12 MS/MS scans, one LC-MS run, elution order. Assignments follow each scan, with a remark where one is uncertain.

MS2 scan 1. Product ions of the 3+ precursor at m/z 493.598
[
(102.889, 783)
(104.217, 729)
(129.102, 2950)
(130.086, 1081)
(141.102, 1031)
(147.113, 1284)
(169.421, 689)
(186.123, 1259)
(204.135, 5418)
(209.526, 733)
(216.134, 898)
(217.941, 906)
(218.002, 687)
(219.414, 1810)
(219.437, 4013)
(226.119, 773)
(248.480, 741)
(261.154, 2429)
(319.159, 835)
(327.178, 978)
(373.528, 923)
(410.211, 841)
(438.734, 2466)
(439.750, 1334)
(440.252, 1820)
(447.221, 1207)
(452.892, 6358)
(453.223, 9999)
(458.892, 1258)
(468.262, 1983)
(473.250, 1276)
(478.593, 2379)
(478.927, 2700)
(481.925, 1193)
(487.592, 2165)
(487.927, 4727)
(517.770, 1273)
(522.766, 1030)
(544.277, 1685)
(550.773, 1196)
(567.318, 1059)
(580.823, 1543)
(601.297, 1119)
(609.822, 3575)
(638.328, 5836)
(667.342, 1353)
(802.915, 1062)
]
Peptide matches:
1. RRPENPK[Carbamidomethyl]PQDGK (low, 45%)
2. RRPE[Carbamidomethyl]NPKPQDGK (very low, 20%)
3. something unlisted (very low, 35%)
Fragment assignments for the first candidate: 147.113: y(1) +K; 204.135: y(2) +G; 319.159: y(3) +D; 447.221: y(4) +Q; 544.277: y(5) +P; 327.178: b(5)^2; 468.262: b(7)^2 +PK[Carbamidomethyl]; 580.823: b(9)^2 +PQ; 638.328: b(10)^2 +D; 129.102: y(1)-18; 130.086: y(1)-17; 186.123: y(2)-18; 261.154: b(4)-18^2; 487.592: precursor-18^3; 487.927: precursor-17^3

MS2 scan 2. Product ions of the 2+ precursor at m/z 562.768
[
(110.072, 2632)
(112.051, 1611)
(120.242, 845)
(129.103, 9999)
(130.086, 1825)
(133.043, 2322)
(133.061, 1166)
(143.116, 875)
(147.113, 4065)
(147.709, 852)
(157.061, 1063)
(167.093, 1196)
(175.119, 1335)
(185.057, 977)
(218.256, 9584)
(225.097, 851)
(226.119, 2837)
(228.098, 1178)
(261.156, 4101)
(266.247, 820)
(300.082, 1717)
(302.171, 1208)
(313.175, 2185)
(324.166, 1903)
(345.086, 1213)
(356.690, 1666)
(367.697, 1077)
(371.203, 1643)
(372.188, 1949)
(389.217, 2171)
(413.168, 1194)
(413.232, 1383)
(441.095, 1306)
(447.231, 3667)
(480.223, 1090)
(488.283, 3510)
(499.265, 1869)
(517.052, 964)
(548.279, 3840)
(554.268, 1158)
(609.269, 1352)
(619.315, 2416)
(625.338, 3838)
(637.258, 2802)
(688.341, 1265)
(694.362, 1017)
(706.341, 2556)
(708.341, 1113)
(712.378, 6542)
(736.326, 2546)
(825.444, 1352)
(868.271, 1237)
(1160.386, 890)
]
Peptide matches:
1. D[Dehydrated]SDLSHVQNK (low, 50%)
2. DSD[Dehydrated]LSHVQNK (very low, 25%)
3. DS[Dehydrated]DLSHVQNK (very low, 15%)
Taxon: Homo sapiens
Fragment assignments for the first candidate: 147.113: y(1) +K; 261.156: y(2) +N; 389.217: y(3) +Q; 488.283: y(4) +V; 625.338: y(5) +H; 313.175: y(5)^2; 712.378: y(6) +S; 356.690: y(6)^2; 413.232: y(7)^2 +L; 185.057: b(2) +D[Dehydrated]S; 300.082: b(3) +D; 413.168: b(4) +L; 637.258: b(6) +SH; 736.326: b(7) +V; 129.103: y(1)-18; 130.086: y(1)-17; 371.203: y(3)-18; 372.188: y(3)-17; 694.362: y(6)-18; 157.061: a(2); 225.097: int(SH); 324.166: int(SHV); 110.072: immonium H

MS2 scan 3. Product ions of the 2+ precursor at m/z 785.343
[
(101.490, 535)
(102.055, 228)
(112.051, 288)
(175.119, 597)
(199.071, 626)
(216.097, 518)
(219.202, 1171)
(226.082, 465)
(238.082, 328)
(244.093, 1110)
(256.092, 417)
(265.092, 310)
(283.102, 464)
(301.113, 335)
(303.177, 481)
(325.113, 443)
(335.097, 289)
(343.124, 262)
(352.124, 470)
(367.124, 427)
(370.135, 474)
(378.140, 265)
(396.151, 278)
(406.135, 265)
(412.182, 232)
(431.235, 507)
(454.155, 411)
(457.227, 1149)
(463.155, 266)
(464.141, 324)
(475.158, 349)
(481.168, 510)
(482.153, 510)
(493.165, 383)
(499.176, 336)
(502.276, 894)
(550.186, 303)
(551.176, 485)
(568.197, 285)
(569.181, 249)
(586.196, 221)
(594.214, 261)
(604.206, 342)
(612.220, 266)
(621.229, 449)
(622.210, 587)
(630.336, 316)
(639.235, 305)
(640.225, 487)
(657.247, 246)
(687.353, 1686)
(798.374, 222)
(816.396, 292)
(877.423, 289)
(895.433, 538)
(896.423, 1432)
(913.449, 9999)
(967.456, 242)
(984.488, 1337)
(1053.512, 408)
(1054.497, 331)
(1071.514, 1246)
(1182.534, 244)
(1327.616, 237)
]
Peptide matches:
1. NEGS[Dehydrated]ESAPEGQAQQR (low, 55%)
2. NE[Dehydrated]GSESAPEGQAQQR (very low, 25%)
3. NEGSE[Dehydrated]SAPEGQAQQR (very low, 5%)
4. something unlisted (very low, 15%)
Taxon: Homo sapiens
Fragment assignments for the first candidate: 175.119: y(1) +R; 303.177: y(2) +Q; 431.235: y(3) +Q; 502.276: y(4) +A; 630.336: y(5) +Q; 687.353: y(6) +G; 816.396: y(7) +E; 913.449: y(8) +P; 457.227: y(8)^2; 984.488: y(9) +A; 1071.514: y(10) +S; 244.093: b(2) +NE; 301.113: b(3) +G; 370.135: b(4) +S[Dehydrated]; 499.176: b(5) +E; 657.247: b(7) +SA; 895.433: y(8)-18; 896.423: y(8)-17; 967.456: y(9)-17; 1053.512: y(10)-18; 1054.497: y(10)-17; 226.082: b(2)-18; 283.102: b(3)-18; 352.124: b(4)-18; 481.168: b(5)-18; 482.153: b(5)-17; 568.197: b(6)-18; 569.181: b(6)-17; 639.235: b(7)-18; 640.225: b(7)-17; 216.097: a(2); 199.071: int(S[Dehydrated]E); 238.082: int(EGS[Dehydrated]-18); 256.092: int(EGS[Dehydrated]); 343.124: int(GS[Dehydrated]ES); 412.182: int(PEGQ); 102.055: immonium E

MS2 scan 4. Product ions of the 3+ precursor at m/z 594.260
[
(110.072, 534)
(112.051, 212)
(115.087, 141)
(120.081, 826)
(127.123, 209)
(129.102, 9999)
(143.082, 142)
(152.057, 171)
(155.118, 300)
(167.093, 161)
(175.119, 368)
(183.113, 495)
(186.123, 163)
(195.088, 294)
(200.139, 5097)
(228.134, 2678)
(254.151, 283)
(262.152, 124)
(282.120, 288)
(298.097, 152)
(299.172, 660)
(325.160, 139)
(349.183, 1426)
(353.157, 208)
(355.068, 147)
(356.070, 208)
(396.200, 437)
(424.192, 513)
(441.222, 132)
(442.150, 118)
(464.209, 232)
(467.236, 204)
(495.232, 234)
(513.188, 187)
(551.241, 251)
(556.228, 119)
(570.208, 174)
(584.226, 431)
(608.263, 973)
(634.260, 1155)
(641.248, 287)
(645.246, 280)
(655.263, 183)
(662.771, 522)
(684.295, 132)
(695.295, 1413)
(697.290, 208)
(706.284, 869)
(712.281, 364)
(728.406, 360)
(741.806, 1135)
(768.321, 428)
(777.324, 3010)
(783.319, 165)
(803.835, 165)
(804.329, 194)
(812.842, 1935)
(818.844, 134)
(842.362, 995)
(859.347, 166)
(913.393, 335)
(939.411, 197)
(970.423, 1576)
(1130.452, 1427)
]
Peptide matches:
1. [Carbamidomethyl]-VAAASGHC[Carbamidomethyl]GAFSGSDSSR (high, 85%)
2. something unlisted (very low, 15%)
Taxon: Homo sapiens
Fragment assignments: 175.119: y(1) +R; 262.152: y(2) +S; 349.183: y(3) +S; 464.209: y(4) +D; 551.241: y(5) +S; 608.263: y(6) +G; 695.295: y(7) +S; 842.362: y(8) +F; 913.393: y(9) +A; 970.423: y(10) +G; 1130.452: y(11) +C[Carbamidomethyl]; 634.260: y(12)^2 +H; 662.771: y(13)^2 +G; 706.284: y(14)^2 +S; 741.806: y(15)^2 +A; 777.324: y(16)^2 +A; 812.842: y(17)^2 +A; 228.134: b(2) +[Carbamidomethyl]-VA; 299.172: b(3) +A; 939.411: b(10); 803.835: b(17)^2; 768.321: y(16)-18^2; 804.329: y(17)-17^2; 129.102: a(1); 200.139: a(2); 115.087: int(AA-28); 143.082: int(AA); 167.093: int(GH-28); 195.088: int(GH); 282.120: int(SGH); 298.097: int(HC[Carbamidomethyl]); 353.157: int(ASGH); 442.150: int(SGHC[Carbamidomethyl]); 110.072: immonium H; 120.081: immonium F

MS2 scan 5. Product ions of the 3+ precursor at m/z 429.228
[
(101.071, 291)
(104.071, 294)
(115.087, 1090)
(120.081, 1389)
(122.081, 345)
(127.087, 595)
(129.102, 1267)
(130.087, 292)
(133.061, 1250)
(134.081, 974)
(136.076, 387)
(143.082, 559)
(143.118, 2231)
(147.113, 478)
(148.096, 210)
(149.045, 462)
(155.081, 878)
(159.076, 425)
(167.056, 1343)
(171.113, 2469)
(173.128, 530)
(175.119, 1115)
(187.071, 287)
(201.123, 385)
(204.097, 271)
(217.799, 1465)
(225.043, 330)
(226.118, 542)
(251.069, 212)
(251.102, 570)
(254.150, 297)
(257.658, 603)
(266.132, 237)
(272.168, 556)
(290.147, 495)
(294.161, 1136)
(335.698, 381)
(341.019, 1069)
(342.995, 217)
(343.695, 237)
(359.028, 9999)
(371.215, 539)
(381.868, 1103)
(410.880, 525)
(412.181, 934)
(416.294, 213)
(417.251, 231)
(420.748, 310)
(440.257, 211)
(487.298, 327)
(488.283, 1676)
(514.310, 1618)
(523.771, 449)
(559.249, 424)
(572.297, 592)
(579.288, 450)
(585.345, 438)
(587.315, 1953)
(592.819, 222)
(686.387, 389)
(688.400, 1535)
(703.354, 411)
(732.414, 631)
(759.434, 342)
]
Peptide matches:
1. AAPGAE[Carbamidomethyl]FAPNKR (moderate, 70%)
2. something unlisted (very low, 30%)
Fragment assignments: 175.119: y(1) +R; 514.310: y(4) +PNK; 257.658: y(4)^2; 585.345: y(5) +A; 732.414: y(6) +F; 523.771: y(9)^2 +GAE[Carbamidomethyl]; 572.297: y(10)^2 +P; 381.868: y(10)^3; 143.082: b(2) +AA; 115.087: a(2); 120.081: immonium F

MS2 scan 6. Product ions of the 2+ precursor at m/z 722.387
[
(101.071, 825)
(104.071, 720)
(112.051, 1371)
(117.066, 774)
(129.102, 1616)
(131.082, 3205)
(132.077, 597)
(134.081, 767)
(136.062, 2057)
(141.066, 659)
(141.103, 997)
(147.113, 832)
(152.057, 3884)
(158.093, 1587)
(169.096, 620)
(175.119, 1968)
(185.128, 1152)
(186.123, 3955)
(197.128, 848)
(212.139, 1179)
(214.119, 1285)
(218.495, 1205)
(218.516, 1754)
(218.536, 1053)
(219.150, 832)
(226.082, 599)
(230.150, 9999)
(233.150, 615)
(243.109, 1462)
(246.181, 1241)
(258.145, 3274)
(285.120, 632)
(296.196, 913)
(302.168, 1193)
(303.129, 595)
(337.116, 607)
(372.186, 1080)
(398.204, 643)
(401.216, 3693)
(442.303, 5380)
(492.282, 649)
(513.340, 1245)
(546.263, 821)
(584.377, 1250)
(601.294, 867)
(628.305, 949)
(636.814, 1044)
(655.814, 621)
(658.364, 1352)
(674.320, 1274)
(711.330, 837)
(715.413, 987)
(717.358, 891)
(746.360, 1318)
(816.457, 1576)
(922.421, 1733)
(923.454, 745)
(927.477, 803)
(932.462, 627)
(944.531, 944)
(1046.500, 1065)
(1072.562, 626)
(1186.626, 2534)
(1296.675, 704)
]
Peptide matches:
1. [Carbamidomethyl]-TVNQQTMAAPVVK (moderate, 65%)
2. something unlisted (very low, 35%)
Fragment assignments: 147.113: y(1) +K; 246.181: y(2) +V; 442.303: y(4) +PV; 513.340: y(5) +A; 584.377: y(6) +A; 715.413: y(7) +M; 816.457: y(8) +T; 944.531: y(9) +Q; 1186.626: y(11) +NQ; 258.145: b(2) +[Carbamidomethyl]-TV; 372.186: b(3) +N; 628.305: b(5) +QQ; 129.102: y(1)-18; 131.082: a(1); 230.150: a(2); 296.196: int(PVV); 101.071: immonium Q

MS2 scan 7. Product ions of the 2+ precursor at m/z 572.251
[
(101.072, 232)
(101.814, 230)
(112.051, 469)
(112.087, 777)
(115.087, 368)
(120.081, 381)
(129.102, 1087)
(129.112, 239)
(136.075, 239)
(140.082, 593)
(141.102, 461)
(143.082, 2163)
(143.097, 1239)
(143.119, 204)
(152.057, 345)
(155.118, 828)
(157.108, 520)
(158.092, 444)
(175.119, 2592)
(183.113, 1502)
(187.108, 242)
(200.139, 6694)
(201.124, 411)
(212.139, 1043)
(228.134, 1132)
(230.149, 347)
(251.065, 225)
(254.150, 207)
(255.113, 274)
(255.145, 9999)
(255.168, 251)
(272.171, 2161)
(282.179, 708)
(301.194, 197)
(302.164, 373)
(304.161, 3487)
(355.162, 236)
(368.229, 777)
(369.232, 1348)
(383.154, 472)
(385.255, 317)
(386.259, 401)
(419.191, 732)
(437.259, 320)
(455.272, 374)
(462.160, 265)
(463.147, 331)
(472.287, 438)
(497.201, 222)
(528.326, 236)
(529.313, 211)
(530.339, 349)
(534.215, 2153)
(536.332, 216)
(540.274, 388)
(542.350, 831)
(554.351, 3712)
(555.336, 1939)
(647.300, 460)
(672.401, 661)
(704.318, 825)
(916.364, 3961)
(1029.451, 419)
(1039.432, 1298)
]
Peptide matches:
1. NLD[Dehydrated]DGIDDER (low, 45%)
2. NLDD[Dehydrated]GIDDER (low, 45%)
Fragment assignments for the first candidate: 175.119: y(1) +R; 304.161: y(2) +E; 419.191: y(3) +D; 534.215: y(4) +D; 647.300: y(5) +I; 704.318: y(6) +G; 916.364: y(8) +D[Dehydrated]D; 1029.451: y(9) +L; 228.134: b(2) +NL; 497.201: b(5) +D[Dehydrated]DG; 157.108: y(1)-18; 158.092: y(1)-17; 200.139: a(2); 383.154: int(LD[Dehydrated]DG); 112.087: immonium R-17; 129.112: immonium R

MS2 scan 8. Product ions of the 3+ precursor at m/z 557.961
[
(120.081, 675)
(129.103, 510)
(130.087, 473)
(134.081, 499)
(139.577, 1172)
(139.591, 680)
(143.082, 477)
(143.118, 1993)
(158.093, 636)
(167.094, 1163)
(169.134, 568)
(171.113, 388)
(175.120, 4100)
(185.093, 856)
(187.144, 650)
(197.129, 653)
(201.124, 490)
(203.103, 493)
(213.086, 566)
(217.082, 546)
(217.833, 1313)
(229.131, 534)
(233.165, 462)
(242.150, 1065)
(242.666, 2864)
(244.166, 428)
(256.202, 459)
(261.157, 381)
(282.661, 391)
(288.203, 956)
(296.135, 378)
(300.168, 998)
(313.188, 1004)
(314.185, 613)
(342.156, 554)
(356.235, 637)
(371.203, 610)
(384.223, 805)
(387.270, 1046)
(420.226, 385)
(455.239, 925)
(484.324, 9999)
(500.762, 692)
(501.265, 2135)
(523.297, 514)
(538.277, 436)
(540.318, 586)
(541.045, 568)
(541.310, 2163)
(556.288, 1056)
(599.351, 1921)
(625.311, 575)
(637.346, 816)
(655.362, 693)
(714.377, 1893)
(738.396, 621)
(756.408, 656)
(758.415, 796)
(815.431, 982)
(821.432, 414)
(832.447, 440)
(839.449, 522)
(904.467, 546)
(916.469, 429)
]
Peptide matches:
1. [Carbamidomethyl]-IFHTVTTTDDPVIR (low, 50%)
2. IFH[Carbamidomethyl]TVTTTDDPVIR (very low, 20%)
3. something unlisted (very low, 30%)
Fragment assignments for the first candidate: 175.120: y(1) +R; 288.203: y(2) +I; 387.270: y(3) +V; 484.324: y(4) +P; 242.666: y(4)^2; 599.351: y(5) +D; 714.377: y(6) +D; 815.431: y(7) +T; 916.469: y(8) +T; 171.113: b(1) +[Carbamidomethyl]-I; 455.239: b(3) +FH; 556.288: b(4) +T; 655.362: b(5) +V; 756.408: b(6) +T; 158.093: y(1)-17; 300.168: b(2)-18; 538.277: b(4)-18; 637.346: b(5)-18; 738.396: b(6)-18; 839.449: b(7)-18; 420.226: b(7)-18^2; 143.118: a(1); 169.134: int(PV-28); 185.093: int(DP-28); 197.129: int(PV); 201.124: int(TV); 203.103: int(TT); 213.086: int(DP); 217.082: int(TD); 120.081: immonium F

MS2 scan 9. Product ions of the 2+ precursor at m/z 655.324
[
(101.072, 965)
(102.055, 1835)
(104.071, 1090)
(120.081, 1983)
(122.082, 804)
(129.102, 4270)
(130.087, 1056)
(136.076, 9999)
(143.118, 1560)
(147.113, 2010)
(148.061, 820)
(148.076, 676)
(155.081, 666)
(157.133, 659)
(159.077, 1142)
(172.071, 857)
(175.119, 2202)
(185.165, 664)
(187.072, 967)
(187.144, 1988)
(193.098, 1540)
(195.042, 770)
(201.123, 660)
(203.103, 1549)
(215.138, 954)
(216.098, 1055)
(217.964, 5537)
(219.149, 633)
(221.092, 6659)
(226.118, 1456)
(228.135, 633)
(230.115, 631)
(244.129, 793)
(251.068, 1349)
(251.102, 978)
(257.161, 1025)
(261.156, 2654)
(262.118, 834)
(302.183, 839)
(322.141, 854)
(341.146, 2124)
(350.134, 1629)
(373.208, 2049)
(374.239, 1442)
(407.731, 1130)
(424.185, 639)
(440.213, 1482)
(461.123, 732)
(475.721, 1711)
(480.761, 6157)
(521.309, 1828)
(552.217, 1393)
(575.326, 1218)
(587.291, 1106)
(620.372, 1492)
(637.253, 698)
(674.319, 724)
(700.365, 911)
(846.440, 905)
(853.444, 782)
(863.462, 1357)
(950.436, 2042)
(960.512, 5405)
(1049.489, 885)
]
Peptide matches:
1. YGEPGE[Carbamidomethyl]VFINK (moderate, 75%)
2. something unlisted (very low, 25%)
Fragment assignments: 147.113: y(1) +K; 261.156: y(2) +N; 374.239: y(3) +I; 521.309: y(4) +F; 620.372: y(5) +V; 863.462: y(7) +GE[Carbamidomethyl]; 960.512: y(8) +P; 480.761: y(8)^2; 221.092: b(2) +YG; 350.134: b(3) +E; 1049.489: b(9); 129.102: y(1)-18; 130.087: y(1)-17; 244.129: y(2)-17; 302.183: y(5)-17^2; 846.440: y(7)-17; 193.098: a(2); 322.141: a(3); 155.081: int(PG); 159.077: int(GE-28); 187.072: int(GE); 228.135: int(IN); 341.146: int(PGE[Carbamidomethyl]); 440.213: int(PGE[Carbamidomethyl]V); 700.365: int(PGE[Carbamidomethyl]VFI); 102.055: immonium E; 120.081: immonium F; 136.076: immonium Y

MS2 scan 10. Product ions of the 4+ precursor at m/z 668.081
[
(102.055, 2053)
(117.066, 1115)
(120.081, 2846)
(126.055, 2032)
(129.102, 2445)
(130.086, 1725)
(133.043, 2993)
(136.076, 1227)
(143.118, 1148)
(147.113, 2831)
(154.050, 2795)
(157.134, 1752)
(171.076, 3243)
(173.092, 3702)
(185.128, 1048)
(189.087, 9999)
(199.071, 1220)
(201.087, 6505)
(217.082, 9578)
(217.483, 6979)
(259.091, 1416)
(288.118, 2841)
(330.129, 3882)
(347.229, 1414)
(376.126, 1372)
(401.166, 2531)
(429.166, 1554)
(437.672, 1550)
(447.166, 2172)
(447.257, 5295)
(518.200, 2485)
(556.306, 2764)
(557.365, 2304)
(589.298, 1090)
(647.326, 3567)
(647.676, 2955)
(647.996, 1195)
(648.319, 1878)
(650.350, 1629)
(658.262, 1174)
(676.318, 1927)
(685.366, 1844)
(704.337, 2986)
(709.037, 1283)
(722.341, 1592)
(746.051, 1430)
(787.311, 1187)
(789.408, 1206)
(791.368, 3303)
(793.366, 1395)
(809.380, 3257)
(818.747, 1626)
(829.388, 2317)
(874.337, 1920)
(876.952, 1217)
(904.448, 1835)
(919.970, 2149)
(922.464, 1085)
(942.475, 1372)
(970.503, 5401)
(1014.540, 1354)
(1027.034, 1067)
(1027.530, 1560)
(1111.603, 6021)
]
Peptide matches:
1. SEAEEAITSFNGH[Carbamidomethyl]KPPGSSEPITVK (very low, 35%)
2. something unlisted (moderate, 65%)
Fragment assignments: 147.113: y(1) +K; 347.229: y(3) +TV; 557.365: y(5) +PI; 1014.540: y(10); 1111.603: y(11) +P; 556.306: y(11)^2; 919.970: y(17)^2; 970.503: y(18)^2 +T; 647.326: y(18)^3; 1027.034: y(19)^2 +I; 217.082: b(2) +SE; 288.118: b(3) +A; 129.102: y(1)-18; 130.086: y(1)-17; 199.071: b(2)-18; 189.087: a(2); 330.129: int(EAE); 401.166: int(AEEA); 102.055: immonium E; 120.081: immonium F; 1027.530: y(19)^2 M+1

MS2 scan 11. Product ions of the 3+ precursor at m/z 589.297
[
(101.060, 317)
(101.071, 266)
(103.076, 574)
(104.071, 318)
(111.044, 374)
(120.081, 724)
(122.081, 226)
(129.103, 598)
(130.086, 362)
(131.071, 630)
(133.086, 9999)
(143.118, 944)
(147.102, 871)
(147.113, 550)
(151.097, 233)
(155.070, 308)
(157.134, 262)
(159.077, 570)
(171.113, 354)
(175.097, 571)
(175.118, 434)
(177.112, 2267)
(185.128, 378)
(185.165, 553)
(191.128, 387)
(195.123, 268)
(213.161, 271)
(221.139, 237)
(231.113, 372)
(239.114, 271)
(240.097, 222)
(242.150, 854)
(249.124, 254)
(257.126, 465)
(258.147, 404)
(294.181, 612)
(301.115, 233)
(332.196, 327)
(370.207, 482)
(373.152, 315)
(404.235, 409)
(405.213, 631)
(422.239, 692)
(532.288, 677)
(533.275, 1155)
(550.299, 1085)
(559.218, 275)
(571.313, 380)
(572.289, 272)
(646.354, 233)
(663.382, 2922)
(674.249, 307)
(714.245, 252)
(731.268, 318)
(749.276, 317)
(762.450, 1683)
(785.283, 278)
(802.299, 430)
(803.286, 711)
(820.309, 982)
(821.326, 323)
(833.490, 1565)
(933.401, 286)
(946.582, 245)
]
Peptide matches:
1. EFNE[Carbamidomethyl]DGALAVLQQFK (low, 50%)
2. [Carbamidomethyl]-EFNEDGALAVLQQFK (very low, 15%)
3. EFNED[Carbamidomethyl]GALAVLQQFK (very low, 5%)
4. something unlisted (very low, 30%)
Fragment assignments for the first candidate: 147.113: y(1) +K; 294.181: y(2) +F; 422.239: y(3) +Q; 550.299: y(4) +Q; 663.382: y(5) +L; 332.196: y(5)^2; 762.450: y(6) +V; 833.490: y(7) +A; 946.582: y(8) +L; 749.276: b(6); 820.309: b(7) +A; 933.401: b(8) +L; 129.103: y(1)-18; 130.086: y(1)-17; 405.213: y(3)-17; 532.288: y(4)-18; 533.275: y(4)-17; 646.354: y(5)-17; 373.152: b(3)-18; 559.218: b(4)-18; 674.249: b(5)-18; 731.268: b(6)-18; 802.299: b(7)-18; 803.286: b(7)-17; 249.124: a(2); 242.150: int(GAL); 370.207: int(LQQ); 101.071: immonium Q; 120.081: immonium F

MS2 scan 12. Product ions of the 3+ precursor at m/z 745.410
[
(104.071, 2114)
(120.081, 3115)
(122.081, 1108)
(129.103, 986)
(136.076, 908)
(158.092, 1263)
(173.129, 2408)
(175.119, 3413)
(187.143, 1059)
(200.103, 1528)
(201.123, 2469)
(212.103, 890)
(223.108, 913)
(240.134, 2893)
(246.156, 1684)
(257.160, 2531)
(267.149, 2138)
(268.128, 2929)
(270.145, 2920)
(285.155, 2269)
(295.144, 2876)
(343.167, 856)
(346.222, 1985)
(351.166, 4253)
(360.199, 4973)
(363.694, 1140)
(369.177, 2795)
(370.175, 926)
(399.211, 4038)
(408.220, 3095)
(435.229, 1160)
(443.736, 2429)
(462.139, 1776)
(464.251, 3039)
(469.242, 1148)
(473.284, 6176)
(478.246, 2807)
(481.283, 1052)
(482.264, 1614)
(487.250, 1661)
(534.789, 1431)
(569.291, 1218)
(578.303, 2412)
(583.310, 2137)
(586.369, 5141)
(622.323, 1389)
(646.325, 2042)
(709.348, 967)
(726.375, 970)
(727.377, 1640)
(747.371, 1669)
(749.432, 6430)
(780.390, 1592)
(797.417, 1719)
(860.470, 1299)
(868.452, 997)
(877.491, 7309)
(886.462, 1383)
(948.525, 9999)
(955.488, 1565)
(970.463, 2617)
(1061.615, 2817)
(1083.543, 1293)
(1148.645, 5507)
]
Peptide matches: no confident match

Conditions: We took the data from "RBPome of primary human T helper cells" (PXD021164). Species sampled: Homo sapiens. The proteins had been digested by trypsin. Fragment spectra were generated by HCD and measured on Q Exactive HF.